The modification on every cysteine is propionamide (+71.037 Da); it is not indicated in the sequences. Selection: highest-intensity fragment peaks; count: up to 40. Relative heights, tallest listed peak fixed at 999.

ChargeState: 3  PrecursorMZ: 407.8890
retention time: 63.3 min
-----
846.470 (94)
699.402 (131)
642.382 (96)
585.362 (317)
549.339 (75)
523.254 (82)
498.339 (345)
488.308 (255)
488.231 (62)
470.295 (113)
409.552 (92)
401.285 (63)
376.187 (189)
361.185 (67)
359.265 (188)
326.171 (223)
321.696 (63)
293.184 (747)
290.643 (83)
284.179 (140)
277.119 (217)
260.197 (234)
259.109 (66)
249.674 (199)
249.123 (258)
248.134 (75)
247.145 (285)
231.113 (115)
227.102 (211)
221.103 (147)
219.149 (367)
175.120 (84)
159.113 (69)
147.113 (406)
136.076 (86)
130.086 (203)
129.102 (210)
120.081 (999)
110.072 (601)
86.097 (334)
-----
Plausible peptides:
* VFEFGGPEVLK	very high, 99%
PTMs: none
Molecular formula: C59H88N12O16
Share of listed intensity explained: 75%
Cleavages seen: 9 of 10
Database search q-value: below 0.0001
Protein: Zeta-crystallin (CRYZ, O97764)
Position in protein: 13-23
Organism: Bos taurus
Precursor neutral mass: 1220.645 Da
Residues whose order the peaks leave open: V1-F2
Marked peaks:
120.081: immonium F
293.184: y5^2
147.113: y1
219.149: a2
86.097: immonium L/I
585.362: y5
247.145: b2
249.123: int. FE-28
488.308: y4
260.197: y2
326.171: int. PEV
277.119: int. FE
227.102: int. PE
129.102: y1-18
130.086: y1-17
376.187: b3
359.265: y3
284.179: y5-18^2
699.402: y7
470.295: y4-18
642.382: y6
846.470: y8
523.254: b4
259.109: int. FE-18
321.696: y6^2

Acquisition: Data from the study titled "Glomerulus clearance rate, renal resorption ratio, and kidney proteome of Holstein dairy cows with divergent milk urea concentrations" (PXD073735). The sample originates from Bos taurus. Peptides were generated by digestion with trypsin. Instrument: Q Exactive HF.